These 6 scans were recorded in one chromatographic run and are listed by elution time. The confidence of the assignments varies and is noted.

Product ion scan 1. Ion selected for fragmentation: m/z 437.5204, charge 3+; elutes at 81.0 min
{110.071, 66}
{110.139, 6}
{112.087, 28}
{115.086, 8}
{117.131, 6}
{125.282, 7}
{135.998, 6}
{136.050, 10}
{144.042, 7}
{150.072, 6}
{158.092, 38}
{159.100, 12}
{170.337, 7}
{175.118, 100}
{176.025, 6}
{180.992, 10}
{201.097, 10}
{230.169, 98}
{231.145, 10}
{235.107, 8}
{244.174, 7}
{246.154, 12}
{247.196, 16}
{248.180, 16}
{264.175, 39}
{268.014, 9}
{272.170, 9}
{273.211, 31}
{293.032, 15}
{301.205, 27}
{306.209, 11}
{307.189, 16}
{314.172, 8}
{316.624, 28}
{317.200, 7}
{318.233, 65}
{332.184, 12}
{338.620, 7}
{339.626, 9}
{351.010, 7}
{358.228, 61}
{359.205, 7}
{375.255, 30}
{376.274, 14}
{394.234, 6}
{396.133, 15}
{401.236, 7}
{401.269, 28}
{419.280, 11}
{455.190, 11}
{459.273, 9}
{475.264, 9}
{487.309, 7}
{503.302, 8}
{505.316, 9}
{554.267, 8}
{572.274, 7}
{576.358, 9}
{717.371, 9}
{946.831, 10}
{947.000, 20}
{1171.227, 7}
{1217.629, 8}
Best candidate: none found

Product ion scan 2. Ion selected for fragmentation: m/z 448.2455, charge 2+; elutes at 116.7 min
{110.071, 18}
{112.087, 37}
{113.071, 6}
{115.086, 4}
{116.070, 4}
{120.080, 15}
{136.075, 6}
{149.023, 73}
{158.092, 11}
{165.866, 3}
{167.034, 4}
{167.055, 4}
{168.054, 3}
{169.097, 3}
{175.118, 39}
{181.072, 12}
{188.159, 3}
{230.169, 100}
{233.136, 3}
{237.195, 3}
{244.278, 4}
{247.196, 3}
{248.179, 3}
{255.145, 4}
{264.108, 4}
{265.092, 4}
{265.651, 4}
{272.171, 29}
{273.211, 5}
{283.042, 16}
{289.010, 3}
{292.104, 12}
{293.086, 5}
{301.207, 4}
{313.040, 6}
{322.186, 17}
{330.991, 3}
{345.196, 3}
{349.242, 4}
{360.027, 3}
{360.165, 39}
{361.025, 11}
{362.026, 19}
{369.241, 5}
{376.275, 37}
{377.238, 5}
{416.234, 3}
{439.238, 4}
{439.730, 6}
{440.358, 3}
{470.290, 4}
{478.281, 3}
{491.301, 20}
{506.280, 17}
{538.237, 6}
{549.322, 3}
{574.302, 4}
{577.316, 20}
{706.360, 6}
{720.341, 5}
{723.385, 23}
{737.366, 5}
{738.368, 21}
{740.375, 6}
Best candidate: unknown

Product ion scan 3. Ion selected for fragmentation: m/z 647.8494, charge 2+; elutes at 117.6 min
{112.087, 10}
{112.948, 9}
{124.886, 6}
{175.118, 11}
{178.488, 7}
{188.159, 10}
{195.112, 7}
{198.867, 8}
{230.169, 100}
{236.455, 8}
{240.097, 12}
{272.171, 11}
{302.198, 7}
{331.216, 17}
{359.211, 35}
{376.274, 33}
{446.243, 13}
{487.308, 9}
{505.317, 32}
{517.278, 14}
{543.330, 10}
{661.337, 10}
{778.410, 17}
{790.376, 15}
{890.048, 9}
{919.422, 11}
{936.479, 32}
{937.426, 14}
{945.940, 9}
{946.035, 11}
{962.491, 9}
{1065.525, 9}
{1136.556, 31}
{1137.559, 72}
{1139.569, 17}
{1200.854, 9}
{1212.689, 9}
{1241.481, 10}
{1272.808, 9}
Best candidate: [TMT6plex]-ESAGSEEK[TMT6plex]
Assignment confidence: 0.90
Assigned peaks: tag ion = 230.17 | b1 = 359.21 | y1 = 376.27 | y7 = 936.48 | y2 = 505.32 | a1 = 331.22 | y5 = 778.41 | b6 = 790.38 | b3 = 517.28 | b2 = 446.24 | b7 = 919.42 | b5 = 661.34 | y2-H2O = 487.31

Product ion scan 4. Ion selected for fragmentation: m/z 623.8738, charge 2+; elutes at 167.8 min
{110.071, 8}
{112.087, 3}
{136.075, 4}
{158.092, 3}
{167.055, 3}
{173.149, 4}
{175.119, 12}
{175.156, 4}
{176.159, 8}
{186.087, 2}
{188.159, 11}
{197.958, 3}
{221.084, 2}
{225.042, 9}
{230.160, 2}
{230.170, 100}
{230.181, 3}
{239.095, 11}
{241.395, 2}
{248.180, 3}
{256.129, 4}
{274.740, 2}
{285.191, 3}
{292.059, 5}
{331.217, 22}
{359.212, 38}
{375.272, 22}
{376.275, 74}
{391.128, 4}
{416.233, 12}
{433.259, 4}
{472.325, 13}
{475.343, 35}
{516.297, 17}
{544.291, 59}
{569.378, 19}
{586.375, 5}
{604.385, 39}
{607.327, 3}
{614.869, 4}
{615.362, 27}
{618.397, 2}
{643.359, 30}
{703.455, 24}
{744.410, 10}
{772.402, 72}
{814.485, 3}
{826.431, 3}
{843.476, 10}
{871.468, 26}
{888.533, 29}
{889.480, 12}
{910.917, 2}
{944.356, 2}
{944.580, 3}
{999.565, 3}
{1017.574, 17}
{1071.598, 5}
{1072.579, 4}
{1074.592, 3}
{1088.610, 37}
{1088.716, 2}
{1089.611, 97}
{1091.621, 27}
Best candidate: [TMT6plex]-EGQVEVK[TMT6plex]
Assignment confidence: 0.95
Assigned peaks: tag ion = 230.17 | y1 = 376.28 | b5 = 772.40 | b3 = 544.29 | y3 = 604.39 | b1 = 359.21 | y2 = 475.34 | b4 = 643.36 | y6 = 888.53 | prec-NH3 2+ = 615.36 | b6 = 871.47 | y4 = 703.46 | a1 = 331.22 | a3 = 516.30 | b2 = 416.23 | a5 = 744.41 | a6 = 843.48 | y3-H2O = 586.38 | prec-H2O 2+ = 614.87 | internal GQ-CO = 158.09 | y5-NH3 = 814.49 | internal GQ = 186.09

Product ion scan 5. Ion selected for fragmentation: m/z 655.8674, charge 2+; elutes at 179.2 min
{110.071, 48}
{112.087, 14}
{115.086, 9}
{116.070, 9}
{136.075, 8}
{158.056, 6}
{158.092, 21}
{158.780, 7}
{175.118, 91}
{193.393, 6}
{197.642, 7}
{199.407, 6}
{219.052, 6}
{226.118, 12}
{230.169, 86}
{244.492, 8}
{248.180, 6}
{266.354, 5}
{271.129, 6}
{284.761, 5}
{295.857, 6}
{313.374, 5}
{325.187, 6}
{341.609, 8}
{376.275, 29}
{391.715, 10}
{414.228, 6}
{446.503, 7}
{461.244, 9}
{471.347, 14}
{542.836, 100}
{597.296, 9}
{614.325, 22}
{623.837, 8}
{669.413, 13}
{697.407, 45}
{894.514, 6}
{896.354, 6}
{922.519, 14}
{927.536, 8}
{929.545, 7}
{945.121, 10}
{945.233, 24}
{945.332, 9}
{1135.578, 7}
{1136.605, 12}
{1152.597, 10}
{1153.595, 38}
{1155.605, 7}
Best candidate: no peptide assigned

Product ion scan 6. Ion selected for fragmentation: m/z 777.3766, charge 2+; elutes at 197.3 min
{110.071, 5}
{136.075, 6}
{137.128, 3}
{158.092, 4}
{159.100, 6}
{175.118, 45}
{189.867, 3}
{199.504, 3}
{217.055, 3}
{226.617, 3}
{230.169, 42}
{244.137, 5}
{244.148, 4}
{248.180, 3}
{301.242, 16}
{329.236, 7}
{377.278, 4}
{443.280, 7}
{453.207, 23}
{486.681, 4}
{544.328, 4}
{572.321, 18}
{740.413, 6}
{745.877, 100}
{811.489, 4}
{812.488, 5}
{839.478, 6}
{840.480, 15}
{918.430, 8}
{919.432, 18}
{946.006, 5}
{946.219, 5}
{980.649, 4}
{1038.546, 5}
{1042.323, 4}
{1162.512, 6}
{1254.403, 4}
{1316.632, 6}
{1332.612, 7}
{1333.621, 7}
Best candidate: [TMT6plex]-VNEPAVM[Oxidation]DYDR
Assignment confidence: 0.85
Not ruled out: anything else, probability 0.15
Assigned peaks: y1 = 175.12 | tag ion = 230.17 | y3 = 453.21 | b3 = 572.32 | a1 = 301.24 | y8-CH4SO = 918.43 | b2 = 443.28 | b1 = 329.24 | b5 = 740.41 | b6 = 839.48 | Imm-Y = 136.08 | y1-NH3 = 158.09 | a6 = 811.49 | a3 = 544.33

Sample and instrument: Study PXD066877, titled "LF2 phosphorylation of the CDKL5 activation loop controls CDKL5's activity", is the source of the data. Sample origin: Chlamydomonas reinhardtii. Sample conditions: method: TMT 6-plex, Q Exactive Plus. Proteins were proteolysed with trypsin. Fragmentation used: HCD.